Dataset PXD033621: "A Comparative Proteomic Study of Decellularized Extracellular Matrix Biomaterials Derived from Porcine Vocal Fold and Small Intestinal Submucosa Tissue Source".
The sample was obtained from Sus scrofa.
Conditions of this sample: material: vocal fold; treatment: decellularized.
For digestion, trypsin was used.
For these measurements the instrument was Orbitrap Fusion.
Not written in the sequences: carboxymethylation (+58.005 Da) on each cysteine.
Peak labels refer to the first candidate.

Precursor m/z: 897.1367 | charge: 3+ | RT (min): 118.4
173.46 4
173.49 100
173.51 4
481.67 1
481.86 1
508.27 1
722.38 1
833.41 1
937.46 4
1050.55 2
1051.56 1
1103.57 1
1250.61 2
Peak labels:
- y6, 722.38
- y8, 937.46
- y9, 1050.55
- y11, 1250.61
- y7-NH3, 833.41
Hits:
1. TKPPLEPGTILYEAELSQFAEDIK [0.60]
2. other [0.40]